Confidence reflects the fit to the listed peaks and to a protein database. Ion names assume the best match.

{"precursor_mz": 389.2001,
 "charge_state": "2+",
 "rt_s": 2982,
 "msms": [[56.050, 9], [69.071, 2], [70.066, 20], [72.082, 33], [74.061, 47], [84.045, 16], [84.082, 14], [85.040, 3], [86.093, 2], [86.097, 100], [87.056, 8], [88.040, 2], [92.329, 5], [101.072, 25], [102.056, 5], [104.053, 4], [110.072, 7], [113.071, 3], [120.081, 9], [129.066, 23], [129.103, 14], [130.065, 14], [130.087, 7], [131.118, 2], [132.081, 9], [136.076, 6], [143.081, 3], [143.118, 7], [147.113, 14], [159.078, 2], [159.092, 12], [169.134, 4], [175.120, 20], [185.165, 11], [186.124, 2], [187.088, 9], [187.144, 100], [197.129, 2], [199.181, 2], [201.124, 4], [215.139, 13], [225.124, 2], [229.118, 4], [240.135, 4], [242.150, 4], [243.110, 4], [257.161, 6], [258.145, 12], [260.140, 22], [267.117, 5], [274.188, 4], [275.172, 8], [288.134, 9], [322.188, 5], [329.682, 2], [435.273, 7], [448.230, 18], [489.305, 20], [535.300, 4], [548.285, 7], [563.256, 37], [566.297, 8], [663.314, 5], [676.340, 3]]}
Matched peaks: 175.12 y1+, 548.29 y4+, 676.34 y6+, 159.08 b2+, 74.06 a1+, 70.07 imm(P), 84.05 imm(E-H2O), 102.06 imm(E), 120.08 imm(F)
Best candidate: TGAEFPR
Certainty: 60%
Alternative assignments: other, probability 40%
Neutral mass: 776.386 Da

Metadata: Sample origin: Mus musculus. Sample conditions: strain: RENCA; tumor type: renal cancer; extract: membrane-enriched fraction. The proteins had been digested by trypsin. Acquisition: HCD on Q Exactive.